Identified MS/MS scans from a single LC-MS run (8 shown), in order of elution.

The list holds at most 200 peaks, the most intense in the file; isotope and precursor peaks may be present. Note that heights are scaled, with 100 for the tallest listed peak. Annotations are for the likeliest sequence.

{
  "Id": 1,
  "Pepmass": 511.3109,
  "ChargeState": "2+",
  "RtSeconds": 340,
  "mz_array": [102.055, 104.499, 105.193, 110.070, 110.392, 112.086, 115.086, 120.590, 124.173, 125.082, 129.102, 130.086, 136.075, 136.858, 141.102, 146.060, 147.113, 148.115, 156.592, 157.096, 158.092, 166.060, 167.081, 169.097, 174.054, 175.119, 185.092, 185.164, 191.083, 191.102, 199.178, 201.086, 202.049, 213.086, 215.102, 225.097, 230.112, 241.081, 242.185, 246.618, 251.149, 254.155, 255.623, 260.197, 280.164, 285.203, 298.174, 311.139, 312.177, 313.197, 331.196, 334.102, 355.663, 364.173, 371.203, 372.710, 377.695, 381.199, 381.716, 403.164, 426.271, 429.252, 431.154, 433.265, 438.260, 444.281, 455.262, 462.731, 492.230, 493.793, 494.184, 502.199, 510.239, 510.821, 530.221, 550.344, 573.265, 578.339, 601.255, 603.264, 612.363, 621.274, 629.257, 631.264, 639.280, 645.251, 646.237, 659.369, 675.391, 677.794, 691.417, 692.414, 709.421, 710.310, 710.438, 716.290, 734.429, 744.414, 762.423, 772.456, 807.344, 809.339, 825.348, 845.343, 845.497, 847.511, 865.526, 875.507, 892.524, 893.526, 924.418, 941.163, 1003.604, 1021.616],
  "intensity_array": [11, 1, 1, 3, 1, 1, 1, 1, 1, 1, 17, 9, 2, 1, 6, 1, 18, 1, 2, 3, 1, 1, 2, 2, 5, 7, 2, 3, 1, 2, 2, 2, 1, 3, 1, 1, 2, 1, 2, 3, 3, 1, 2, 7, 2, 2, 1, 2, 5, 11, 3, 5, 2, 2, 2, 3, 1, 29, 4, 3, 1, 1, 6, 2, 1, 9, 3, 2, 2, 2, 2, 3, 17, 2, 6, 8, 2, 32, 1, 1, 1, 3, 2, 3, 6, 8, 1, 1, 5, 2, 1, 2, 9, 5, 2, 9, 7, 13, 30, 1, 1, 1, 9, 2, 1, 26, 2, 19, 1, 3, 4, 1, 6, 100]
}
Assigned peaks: {"147.113": "y(1)", "260.197": "y(2)", "444.281": "y(4)", "612.363": "y(6)", "709.421": "y(7)", "865.526": "y(8)", "433.265": "y(8)^2+", "157.096": "b(2)", "313.197": "b(3)", "254.155": "b(5)^2+", "578.339": "b(6)", "675.391": "b(7)", "762.423": "b(8)", "381.716": "b(8)^2+", "875.507": "b(9)", "438.260": "b(9)^2+", "130.086": "y(1)-NH3", "242.185": "y(2)-H2O", "426.271": "y(4)-H2O", "298.174": "y(6)-NH3^2+", "691.417": "y(7)-H2O", "847.511": "y(8)-H2O", "744.414": "b(8)-H2O", "372.710": "b(8)-H2O^2+", "429.252": "b(9)-H2O^2+", "129.102": "a(2)", "285.203": "a(3)", "550.344": "a(6)", "734.429": "a(8)", "1021.616": "p", "112.086": "imm. R-NH3", "148.115": "y(1) iso1"}
Candidates, best first:
- GVRPPAPSLK [almost certain]

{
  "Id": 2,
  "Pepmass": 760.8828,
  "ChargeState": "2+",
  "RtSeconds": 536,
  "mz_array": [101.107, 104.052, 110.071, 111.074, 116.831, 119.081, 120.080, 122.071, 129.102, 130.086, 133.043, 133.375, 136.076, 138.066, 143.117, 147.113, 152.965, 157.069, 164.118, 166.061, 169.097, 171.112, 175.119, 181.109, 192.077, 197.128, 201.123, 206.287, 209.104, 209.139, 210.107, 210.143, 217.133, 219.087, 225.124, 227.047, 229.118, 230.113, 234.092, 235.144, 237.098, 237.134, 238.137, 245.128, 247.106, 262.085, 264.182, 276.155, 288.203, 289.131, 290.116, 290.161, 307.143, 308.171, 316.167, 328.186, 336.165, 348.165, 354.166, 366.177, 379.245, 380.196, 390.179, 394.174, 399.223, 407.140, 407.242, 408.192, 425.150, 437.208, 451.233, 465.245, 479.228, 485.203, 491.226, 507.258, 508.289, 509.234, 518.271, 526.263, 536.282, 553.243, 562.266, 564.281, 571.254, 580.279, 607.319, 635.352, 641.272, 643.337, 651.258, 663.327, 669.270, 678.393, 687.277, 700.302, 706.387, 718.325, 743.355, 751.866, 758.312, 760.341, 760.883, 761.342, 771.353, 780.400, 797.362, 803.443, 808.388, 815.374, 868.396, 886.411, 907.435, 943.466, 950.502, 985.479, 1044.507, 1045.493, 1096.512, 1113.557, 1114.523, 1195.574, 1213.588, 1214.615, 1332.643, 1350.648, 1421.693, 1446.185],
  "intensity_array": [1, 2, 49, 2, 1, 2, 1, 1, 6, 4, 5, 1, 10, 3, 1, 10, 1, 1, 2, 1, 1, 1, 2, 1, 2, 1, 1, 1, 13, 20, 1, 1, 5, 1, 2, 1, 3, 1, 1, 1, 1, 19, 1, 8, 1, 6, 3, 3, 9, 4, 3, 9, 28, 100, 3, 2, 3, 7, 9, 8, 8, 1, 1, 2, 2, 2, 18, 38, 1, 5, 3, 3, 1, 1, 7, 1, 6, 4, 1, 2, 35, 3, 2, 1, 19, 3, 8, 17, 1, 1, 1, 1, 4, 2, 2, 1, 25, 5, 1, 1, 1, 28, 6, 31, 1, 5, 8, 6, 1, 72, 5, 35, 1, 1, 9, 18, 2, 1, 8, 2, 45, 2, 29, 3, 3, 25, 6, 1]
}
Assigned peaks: {"147.113": "y(1)", "307.143": "y(2)", "408.192": "y(3)", "571.254": "y(4)", "718.325": "y(5)", "815.374": "y(6)", "886.411": "y(7)", "985.479": "y(8)", "1114.523": "y(9)", "1213.588": "y(10)", "1350.648": "y(11)", "1421.693": "y(12)", "171.112": "b(2)", "308.171": "b(3)", "407.242": "b(4)", "536.282": "b(5)", "635.352": "b(6)", "706.387": "b(7)", "803.443": "b(8)", "950.502": "b(9)", "1214.615": "b(11)", "129.102": "y(1)-H2O", "130.086": "y(1)-NH3", "289.131": "y(2)-H2O", "290.116": "y(2)-NH3", "390.179": "y(3)-H2O", "553.243": "y(4)-H2O", "797.362": "y(6)-H2O", "868.396": "y(7)-H2O", "1096.512": "y(9)-H2O", "1195.574": "y(10)-H2O", "1332.643": "y(11)-H2O", "290.161": "b(3)-H2O", "518.271": "b(5)-H2O", "143.117": "a(2)", "379.245": "a(4)", "508.289": "a(5)", "678.393": "a(7)", "760.883": "p^2+", "169.097": "int AP", "181.109": "int AH-CO", "201.123": "int VE-CO", "209.104": "int AH", "209.139": "int HV-CO", "217.133": "int PF-CO", "229.118": "int VE", "234.092": "int TC(cam)-CO", "237.134": "int HV", "245.128": "int PF", "262.085": "int TC(cam)", "316.167": "int APF", "328.186": "int VEV", "348.165": "int HVE-H2O", "366.177": "int HVE", "399.223": "int VEVA", "407.140": "int YTC(cam)-H2O", "425.150": "int YTC(cam)", "465.245": "int HVEV", "479.228": "int APFY", "669.270": "int PFYTC(cam)", "101.107": "imm. K", "110.071": "imm. H", "120.080": "imm. F", "133.043": "imm. C(cam)", "136.076": "imm. Y", "111.074": "imm. H iso1", "210.107": "int AH iso1", "210.143": "int HV-CO iso1", "238.137": "int HV iso1"}
Candidates, best first:
- VAHVEVAPFYTC(cam)K [almost certain]

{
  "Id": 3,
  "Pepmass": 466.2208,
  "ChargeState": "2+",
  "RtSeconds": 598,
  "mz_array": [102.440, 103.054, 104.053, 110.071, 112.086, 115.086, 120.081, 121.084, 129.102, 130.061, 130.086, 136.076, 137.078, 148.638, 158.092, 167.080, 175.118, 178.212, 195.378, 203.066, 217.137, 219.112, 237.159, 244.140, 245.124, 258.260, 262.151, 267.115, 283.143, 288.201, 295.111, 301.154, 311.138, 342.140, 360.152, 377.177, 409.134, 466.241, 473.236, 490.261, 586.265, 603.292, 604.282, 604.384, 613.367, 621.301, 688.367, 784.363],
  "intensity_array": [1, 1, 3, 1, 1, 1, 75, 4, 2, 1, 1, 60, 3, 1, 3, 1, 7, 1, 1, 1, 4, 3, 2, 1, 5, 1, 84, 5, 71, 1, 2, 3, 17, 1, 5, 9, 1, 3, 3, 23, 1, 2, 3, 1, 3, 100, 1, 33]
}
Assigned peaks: {"175.118": "y(1)", "262.151": "y(2)", "377.177": "y(3)", "490.261": "y(4)", "621.301": "y(5)", "784.363": "y(6)", "311.138": "b(2)", "158.092": "y(1)-NH3", "244.140": "y(2)-H2O", "245.124": "y(2)-NH3", "360.152": "y(3)-NH3", "473.236": "y(4)-NH3", "603.292": "y(5)-H2O", "283.143": "a(2)", "203.066": "int DS", "267.115": "int YM-CO", "295.111": "int YM", "104.053": "imm. M", "112.086": "imm. R-NH3", "120.081": "imm. F", "136.076": "imm. Y", "121.084": "imm. F iso1", "137.078": "imm. Y iso1"}
Candidates, best first:
- FYMLDSR [almost certain]

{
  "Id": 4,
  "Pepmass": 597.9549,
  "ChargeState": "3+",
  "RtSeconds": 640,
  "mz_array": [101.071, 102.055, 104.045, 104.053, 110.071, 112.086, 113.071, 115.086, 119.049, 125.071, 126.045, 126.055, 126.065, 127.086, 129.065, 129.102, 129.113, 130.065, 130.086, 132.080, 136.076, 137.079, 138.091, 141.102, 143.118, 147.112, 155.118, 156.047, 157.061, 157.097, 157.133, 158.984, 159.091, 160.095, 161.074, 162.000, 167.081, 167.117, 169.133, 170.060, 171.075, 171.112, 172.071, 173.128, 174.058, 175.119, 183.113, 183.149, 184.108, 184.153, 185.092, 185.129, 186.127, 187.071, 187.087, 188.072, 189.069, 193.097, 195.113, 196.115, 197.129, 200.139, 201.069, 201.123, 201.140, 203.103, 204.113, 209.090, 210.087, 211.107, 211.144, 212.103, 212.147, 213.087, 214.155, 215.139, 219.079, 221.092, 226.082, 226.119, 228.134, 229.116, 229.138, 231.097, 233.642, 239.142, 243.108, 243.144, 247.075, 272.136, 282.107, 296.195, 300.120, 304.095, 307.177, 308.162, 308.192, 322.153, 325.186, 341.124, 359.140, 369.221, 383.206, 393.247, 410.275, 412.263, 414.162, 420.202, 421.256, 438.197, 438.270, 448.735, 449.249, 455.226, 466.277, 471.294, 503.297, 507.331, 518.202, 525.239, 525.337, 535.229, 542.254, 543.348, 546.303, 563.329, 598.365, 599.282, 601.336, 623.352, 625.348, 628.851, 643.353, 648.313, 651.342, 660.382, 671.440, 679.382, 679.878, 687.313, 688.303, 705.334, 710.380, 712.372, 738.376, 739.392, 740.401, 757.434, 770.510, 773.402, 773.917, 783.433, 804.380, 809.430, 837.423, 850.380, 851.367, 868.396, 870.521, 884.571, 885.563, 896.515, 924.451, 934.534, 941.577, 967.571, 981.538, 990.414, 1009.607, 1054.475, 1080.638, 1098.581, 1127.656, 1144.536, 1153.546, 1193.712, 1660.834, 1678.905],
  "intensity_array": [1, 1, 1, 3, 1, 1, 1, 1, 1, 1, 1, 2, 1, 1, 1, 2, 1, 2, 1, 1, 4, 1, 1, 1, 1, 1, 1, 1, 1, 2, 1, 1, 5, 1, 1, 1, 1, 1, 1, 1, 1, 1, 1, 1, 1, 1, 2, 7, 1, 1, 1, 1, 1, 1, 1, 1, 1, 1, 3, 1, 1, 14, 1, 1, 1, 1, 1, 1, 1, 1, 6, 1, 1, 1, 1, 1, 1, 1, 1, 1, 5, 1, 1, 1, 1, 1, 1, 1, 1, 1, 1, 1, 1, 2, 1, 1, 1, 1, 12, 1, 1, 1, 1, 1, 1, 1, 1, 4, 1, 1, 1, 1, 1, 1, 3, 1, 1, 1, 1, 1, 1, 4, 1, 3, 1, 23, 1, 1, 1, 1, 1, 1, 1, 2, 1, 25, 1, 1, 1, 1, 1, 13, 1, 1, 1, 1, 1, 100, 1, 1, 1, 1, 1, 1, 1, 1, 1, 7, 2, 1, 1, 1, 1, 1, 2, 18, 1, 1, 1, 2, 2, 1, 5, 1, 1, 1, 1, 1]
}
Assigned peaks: {"175.119": "y(1)", "420.202": "y(3)", "535.229": "y(4)", "648.313": "y(5)", "705.334": "y(6)", "868.396": "y(7)", "1054.475": "y(8)", "1153.546": "y(9)", "804.380": "y(13)^2+", "185.092": "b(2)", "300.120": "b(3)", "414.162": "b(4)", "542.254": "b(5)", "738.376": "b(7)", "924.451": "b(8)", "1144.536": "b(10)", "272.136": "y(2)-NH3", "518.202": "y(4)-NH3", "688.303": "y(6)-NH3", "850.380": "y(7)-H2O", "851.367": "y(7)-NH3", "167.081": "b(2)-H2O", "282.107": "b(3)-H2O", "157.097": "a(2)", "710.380": "a(7)", "104.053": "imm. M", "112.086": "imm. R-NH3", "129.113": "imm. R", "136.076": "imm. Y", "159.091": "imm. W", "137.079": "imm. Y iso1", "160.095": "imm. W iso1"}
Candidates, best first:
- SPDNKPVWYGLDMNR [almost certain]

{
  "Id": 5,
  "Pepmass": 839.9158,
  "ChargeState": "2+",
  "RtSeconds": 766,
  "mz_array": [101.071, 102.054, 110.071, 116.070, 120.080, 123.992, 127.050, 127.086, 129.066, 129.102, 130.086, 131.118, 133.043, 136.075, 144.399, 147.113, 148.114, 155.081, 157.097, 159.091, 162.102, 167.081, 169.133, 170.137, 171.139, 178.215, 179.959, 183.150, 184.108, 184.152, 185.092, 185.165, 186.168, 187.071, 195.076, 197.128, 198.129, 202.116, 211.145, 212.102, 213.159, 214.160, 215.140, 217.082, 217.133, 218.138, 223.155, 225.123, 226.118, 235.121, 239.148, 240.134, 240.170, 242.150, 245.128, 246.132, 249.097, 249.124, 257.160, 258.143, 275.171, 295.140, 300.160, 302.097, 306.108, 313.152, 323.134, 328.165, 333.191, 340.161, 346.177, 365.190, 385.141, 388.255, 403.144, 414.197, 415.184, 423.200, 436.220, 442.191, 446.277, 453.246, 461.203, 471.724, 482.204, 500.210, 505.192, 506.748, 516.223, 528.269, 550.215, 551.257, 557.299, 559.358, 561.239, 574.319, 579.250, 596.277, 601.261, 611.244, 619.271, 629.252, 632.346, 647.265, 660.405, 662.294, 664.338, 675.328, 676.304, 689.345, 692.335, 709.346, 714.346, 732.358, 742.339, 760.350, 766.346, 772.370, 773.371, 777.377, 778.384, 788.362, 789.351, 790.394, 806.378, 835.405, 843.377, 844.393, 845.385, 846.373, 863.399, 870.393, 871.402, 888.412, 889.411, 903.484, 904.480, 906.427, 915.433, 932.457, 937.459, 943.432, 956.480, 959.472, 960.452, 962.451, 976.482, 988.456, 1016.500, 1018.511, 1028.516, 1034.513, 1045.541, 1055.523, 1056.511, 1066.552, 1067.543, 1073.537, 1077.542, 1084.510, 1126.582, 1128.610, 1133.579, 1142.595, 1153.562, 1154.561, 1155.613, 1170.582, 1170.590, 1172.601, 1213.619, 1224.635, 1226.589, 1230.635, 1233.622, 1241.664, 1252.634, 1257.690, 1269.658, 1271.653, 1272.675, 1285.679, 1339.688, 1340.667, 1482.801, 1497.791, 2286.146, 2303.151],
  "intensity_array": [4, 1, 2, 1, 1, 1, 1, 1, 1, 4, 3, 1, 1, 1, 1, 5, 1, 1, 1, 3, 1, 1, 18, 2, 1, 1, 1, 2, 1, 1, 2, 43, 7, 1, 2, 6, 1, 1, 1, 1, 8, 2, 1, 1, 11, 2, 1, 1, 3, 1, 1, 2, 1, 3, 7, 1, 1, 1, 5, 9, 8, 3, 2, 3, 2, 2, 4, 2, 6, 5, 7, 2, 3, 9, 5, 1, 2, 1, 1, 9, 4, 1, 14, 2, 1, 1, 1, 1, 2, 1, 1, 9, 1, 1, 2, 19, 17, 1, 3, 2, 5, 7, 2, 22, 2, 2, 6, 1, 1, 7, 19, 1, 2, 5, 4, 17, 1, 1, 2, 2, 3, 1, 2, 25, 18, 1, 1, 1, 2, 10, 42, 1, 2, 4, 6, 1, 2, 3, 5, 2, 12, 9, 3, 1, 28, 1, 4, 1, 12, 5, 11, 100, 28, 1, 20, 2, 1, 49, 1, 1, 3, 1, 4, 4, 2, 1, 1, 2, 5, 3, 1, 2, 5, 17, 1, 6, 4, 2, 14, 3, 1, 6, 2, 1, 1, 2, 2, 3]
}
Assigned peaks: {"147.113": "y(1)", "333.191": "y(2)", "446.277": "y(3)", "559.358": "y(4)", "660.405": "y(5)", "903.484": "y(7)", "1066.552": "y(8)", "1226.589": "y(9)", "1339.688": "y(10)", "212.102": "b(2)", "340.161": "b(3)", "453.246": "b(4)", "129.102": "y(1)-H2O", "130.086": "y(1)-NH3", "195.076": "b(2)-NH3", "323.134": "b(3)-NH3", "436.220": "b(4)-NH3", "184.108": "a(2)", "101.071": "imm. Q", "133.043": "imm. C(cam)", "136.075": "imm. Y", "159.091": "imm. W", "148.114": "y(1) iso1"}
Candidates, best first:
- NPQLC(cam)YQDTILWK [highly likely]

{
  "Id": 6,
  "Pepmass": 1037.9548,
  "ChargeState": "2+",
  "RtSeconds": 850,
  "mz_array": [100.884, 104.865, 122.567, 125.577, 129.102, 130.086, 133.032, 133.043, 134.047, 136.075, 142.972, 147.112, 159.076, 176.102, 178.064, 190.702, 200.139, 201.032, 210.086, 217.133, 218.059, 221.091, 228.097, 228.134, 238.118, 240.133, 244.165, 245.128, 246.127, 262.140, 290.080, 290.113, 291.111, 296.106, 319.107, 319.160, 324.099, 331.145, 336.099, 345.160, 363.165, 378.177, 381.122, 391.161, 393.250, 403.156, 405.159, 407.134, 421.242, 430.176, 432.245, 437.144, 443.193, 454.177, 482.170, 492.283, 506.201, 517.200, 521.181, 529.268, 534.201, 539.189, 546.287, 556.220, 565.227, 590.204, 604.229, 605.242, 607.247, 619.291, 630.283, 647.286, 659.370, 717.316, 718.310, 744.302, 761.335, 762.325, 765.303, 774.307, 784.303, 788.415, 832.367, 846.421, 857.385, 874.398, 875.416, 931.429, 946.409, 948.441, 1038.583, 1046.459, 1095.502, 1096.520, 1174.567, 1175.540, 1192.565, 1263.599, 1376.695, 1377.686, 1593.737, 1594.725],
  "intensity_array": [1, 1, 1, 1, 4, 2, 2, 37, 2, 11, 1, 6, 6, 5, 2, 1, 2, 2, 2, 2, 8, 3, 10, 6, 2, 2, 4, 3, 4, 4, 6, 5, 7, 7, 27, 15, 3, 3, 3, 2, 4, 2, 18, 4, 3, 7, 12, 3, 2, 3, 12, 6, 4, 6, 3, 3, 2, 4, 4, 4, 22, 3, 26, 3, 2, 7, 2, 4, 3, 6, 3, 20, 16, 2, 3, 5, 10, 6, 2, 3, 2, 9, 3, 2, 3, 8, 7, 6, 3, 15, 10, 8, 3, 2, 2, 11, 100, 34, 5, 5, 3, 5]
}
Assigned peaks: {"147.112": "y(1)", "262.140": "y(2)", "319.160": "y(3)", "432.245": "y(4)", "546.287": "y(5)", "659.370": "y(6)", "788.415": "y(7)", "948.441": "y(8)", "1095.502": "y(9)", "1192.565": "y(10)", "1263.599": "y(11)", "1376.695": "y(12)", "1593.737": "y(14)", "159.076": "b(2)", "319.107": "b(3)", "482.170": "b(4)", "539.189": "b(5)", "129.102": "y(1)-H2O", "130.086": "y(1)-NH3", "931.429": "y(8)-NH3", "1174.567": "y(10)-H2O", "1175.540": "y(10)-NH3", "521.181": "b(5)-H2O", "291.111": "a(3)", "454.177": "a(4)", "200.139": "int LN-CO", "217.133": "int PF-CO", "218.059": "int GC(cam)", "221.091": "int YG", "228.134": "int LN", "245.128": "int PF", "290.080": "int C(cam)E", "296.106": "int C(cam)Y-CO", "324.099": "int C(cam)Y", "331.145": "int GC(cam)L", "345.160": "int C(cam)LA", "381.122": "int GC(cam)Y", "405.159": "int PFC(cam)", "534.201": "int PFC(cam)E", "647.286": "int PFC(cam)EL", "133.043": "imm. C(cam)", "136.075": "imm. Y", "134.047": "imm. C(cam) iso1"}
Candidates, best first:
- TGC(cam)YGC(cam)LAPFC(cam)ELNLGDK [almost certain]

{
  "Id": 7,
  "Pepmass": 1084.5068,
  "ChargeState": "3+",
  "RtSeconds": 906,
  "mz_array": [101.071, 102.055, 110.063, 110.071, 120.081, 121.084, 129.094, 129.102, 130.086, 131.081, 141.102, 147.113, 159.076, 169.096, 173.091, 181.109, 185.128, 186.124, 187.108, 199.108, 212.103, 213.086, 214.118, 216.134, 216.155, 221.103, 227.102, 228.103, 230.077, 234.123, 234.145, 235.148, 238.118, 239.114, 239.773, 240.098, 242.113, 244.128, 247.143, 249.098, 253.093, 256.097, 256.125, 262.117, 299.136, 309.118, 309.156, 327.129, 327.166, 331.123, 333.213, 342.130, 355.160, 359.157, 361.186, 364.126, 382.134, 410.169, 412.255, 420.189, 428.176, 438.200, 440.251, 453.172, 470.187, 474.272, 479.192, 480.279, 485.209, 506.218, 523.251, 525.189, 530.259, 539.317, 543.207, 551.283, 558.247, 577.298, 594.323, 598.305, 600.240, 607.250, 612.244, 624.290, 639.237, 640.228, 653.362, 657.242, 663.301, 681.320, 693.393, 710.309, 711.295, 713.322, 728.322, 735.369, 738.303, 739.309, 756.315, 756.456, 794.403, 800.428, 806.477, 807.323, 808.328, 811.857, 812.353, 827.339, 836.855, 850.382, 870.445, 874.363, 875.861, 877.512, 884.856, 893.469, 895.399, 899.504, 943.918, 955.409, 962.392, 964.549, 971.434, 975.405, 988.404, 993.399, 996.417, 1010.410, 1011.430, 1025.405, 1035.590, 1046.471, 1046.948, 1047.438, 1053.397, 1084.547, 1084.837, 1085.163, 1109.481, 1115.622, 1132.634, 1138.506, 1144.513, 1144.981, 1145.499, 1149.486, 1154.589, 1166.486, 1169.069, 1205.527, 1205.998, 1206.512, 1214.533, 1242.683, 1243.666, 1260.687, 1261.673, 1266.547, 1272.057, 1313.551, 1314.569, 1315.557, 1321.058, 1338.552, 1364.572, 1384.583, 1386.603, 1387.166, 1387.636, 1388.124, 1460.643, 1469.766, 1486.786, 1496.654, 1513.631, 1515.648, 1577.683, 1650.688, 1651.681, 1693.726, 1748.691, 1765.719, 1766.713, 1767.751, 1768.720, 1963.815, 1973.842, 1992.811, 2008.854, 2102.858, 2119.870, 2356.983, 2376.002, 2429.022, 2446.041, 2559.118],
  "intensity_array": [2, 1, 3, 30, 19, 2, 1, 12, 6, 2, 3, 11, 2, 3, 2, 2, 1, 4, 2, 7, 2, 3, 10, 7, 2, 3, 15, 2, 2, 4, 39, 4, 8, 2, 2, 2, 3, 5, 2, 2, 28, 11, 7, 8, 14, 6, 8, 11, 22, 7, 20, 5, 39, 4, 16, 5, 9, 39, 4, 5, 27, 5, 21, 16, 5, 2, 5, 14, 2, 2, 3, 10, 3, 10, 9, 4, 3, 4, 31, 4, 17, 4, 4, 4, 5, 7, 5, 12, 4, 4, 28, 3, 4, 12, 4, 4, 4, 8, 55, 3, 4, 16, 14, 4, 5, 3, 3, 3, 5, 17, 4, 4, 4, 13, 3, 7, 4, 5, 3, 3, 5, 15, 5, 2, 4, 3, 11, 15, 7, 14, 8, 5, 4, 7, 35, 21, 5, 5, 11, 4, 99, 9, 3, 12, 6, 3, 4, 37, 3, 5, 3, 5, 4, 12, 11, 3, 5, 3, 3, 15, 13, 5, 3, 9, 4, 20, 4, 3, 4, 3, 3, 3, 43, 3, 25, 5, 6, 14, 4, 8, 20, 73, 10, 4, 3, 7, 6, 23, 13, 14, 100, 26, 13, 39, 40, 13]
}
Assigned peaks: {"147.113": "y(1)", "234.145": "y(2)", "333.213": "y(3)", "480.279": "y(4)", "594.323": "y(5)", "693.393": "y(6)", "806.477": "y(7)", "877.512": "y(8)", "964.549": "y(9)", "1035.590": "y(10)", "1132.634": "y(11)", "1260.687": "y(12)", "1486.786": "y(14)", "256.097": "b(3)", "327.129": "b(4)", "428.176": "b(5)", "543.207": "b(6)", "657.242": "b(7)", "756.315": "b(8)", "1053.397": "b(10)", "1166.486": "b(11)", "1313.551": "b(12)", "1384.583": "b(13)", "1513.631": "b(14)", "1650.688": "b(15)", "1765.719": "b(16)", "996.417": "b(18)^2+", "2119.870": "b(19)", "2446.041": "b(23)", "2559.118": "b(24)", "1386.603": "b(26)^2+", "129.102": "y(1)-H2O", "130.086": "y(1)-NH3", "216.134": "y(2)-H2O", "577.298": "y(5)-NH3", "1115.622": "y(11)-NH3", "1242.683": "y(12)-H2O", "1243.666": "y(12)-NH3", "1469.766": "y(14)-NH3", "309.118": "b(4)-H2O", "410.169": "b(5)-H2O", "525.189": "b(6)-H2O", "639.237": "b(7)-H2O", "640.228": "b(7)-NH3", "738.303": "b(8)-H2O", "1748.691": "b(16)-NH3", "874.363": "b(16)-H2O^2+", "2102.858": "b(19)-NH3", "2356.983": "b(22)-H2O", "2429.022": "b(23)-NH3", "1214.533": "b(23)-H2O^2+", "299.136": "a(4)", "728.322": "a(8)", "1025.405": "a(10)", "131.081": "int SA-CO", "141.102": "int PA-CO", "159.076": "int SA", "169.096": "int PA", "173.091": "int AT", "185.128": "int AI", "186.124": "int NV-CO", "187.108": "int VS", "199.108": "int PE-CO", "213.086": "int DP", "214.118": "int NV", "227.102": "int PE", "230.077": "int DN", "234.123": "int NF-CO", "247.143": "int FV", "253.093": "int HD", "262.117": "int NF", "327.166": "int PASA", "331.123": "int TDN", "342.130": "int DPE", "355.160": "int PEQ", "361.186": "int VNF", "364.126": "int EHD-H2O", "382.134": "int EHD", "440.251": "int PASAI", "453.172": "int AEHD", "470.187": "int DPEQ", "474.272": "int IVNF", "523.251": "int PEQPA", "539.317": "int PASAIV", "558.247": "int C(cam)HLF", "101.071": "imm. Q", "102.055": "imm. E", "110.071": "imm. H", "120.081": "imm. F", "121.084": "imm. F iso1", "228.103": "int PE iso1", "235.148": "y(2) iso1", "1651.681": "b(15) iso1", "1766.713": "b(16) iso1"}
Candidates, best first:
- (pyro)-QGSATDNVC(cam)HLFAEHDPEQPASAIVNFVSK [almost certain]

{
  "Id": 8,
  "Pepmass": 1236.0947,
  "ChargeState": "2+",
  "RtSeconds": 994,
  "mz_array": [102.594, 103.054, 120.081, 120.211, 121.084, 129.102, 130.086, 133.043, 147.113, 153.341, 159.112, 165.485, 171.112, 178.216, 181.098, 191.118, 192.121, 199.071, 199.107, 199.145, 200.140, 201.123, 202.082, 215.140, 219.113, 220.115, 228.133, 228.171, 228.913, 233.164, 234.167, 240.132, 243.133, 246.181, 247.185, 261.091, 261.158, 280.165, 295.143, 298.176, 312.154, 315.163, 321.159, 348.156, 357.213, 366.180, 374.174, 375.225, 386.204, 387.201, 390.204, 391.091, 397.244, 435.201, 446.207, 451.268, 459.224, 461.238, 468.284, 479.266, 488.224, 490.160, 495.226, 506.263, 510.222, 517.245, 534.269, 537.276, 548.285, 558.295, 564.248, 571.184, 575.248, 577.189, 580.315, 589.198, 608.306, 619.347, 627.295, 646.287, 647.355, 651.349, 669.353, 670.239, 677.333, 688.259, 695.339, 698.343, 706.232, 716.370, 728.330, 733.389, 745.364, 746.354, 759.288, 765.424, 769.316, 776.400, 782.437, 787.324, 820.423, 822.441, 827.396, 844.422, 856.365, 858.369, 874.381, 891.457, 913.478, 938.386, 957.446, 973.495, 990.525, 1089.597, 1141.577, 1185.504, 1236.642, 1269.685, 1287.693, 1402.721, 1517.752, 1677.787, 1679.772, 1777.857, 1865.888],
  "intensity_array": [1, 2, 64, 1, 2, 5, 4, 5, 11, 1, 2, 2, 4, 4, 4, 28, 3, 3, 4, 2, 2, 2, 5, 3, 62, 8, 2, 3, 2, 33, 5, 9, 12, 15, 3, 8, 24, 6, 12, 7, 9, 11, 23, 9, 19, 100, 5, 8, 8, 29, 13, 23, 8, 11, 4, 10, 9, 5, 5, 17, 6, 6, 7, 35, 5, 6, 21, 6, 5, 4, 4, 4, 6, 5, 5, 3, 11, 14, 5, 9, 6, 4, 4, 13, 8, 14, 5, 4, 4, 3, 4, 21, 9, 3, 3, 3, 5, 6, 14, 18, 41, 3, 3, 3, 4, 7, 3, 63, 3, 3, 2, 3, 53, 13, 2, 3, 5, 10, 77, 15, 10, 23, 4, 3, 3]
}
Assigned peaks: {"147.113": "y(1)", "246.181": "y(2)", "375.225": "y(3)", "506.263": "y(4)", "619.347": "y(5)", "733.389": "y(6)", "820.423": "y(7)", "891.457": "y(8)", "990.525": "y(9)", "1089.597": "y(10)", "1287.693": "y(12)", "1402.721": "y(13)", "1517.752": "y(14)", "1677.787": "y(15)", "219.113": "b(2)", "366.180": "b(3)", "479.266": "b(4)", "608.306": "b(5)", "695.339": "b(6)", "129.102": "y(1)-H2O", "130.086": "y(1)-NH3", "228.171": "y(2)-H2O", "357.213": "y(3)-H2O", "716.370": "y(6)-NH3", "973.495": "y(9)-NH3", "1269.685": "y(12)-H2O", "677.333": "b(6)-H2O", "776.400": "b(7)-H2O", "191.118": "a(2)", "451.268": "a(4)", "580.315": "a(5)", "171.112": "int VA", "181.098": "int PT-H2O", "199.107": "int PT", "199.145": "int VV", "200.140": "int NI-CO", "201.123": "int TV", "202.082": "int SN", "215.140": "int IE-CO", "228.133": "int NI", "233.164": "int FI-CO", "243.133": "int IE", "261.091": "int ME", "261.158": "int FI", "280.165": "int PTV-H2O", "295.143": "int FF", "298.176": "int PTV", "315.163": "int SNI", "374.174": "int IME", "386.204": "int ASNI", "390.204": "int FIE", "391.091": "int C(cam)DD", "397.244": "int PTVV", "446.207": "int SNIM", "468.284": "int PTVVA", "490.160": "int VC(cam)DD", "120.081": "imm. F", "133.043": "imm. C(cam)", "121.084": "imm. F iso1", "192.121": "a(2) iso1", "220.115": "b(2) iso1", "234.167": "int FI-CO iso1", "247.185": "y(2) iso1"}
Candidates, best first:
- AFFIESVC(cam)DDPTVVASNIMEVK [almost certain]

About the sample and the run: The protein sample was treated with trypsin for digestion. Mass spectrometer used: Orbitrap Fusion Lumos.